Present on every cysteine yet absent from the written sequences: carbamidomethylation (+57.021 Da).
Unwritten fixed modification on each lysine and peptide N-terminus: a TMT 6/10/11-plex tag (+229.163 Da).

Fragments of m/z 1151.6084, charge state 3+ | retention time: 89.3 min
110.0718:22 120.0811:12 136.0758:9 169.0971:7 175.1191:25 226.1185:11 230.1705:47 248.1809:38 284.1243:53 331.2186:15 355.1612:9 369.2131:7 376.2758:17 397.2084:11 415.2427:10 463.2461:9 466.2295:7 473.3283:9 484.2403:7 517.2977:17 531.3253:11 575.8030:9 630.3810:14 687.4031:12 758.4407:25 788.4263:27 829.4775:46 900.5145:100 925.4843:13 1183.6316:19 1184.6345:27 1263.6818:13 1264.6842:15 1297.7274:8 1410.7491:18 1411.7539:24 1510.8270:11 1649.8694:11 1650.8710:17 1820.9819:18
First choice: TWLGAAAPADLSSVGLGM[Oxidation]VFLPQHGAEATIAR
Reliability: 90%
PTMs: oxidation on M18
Molecular formula: C152[13C]4H247N40[15N]O45S
Mass error: -2.6 ppm
Cleavages seen: 15 of 31
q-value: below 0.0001
Peak assignments:
imm H: 110.0718
imm F: 120.0811
internal AP: 169.0971
y1: 175.1191
internal PQ: 226.1185
intact tag: 230.1705
internal PAD: 284.1243
b1: 331.2186
internal APAD: 355.1612
internal PADL: 397.2084
y9^2: 463.2461
internal PADLS: 484.2403
b2: 517.2977
y5: 531.3253
y11^2: 575.8030
b3: 630.3810
b4: 687.4031
b5: 758.4407
y8: 788.4263
b6: 829.4775
b7: 900.5145
y9: 925.4843
b10: 1183.6316
b10 13C: 1184.6345
y12: 1263.6818
y12 13C: 1264.6842
y13: 1410.7491
y13 13C: 1411.7539
y16-CH4SO: 1649.8694
y16-CH4SO 13C: 1650.8710

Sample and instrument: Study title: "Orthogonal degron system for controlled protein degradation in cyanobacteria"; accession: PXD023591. The origin of the sample is Synechococcus elongatus PCC 7942 = FACHB-805. Digestion protease: trypsin.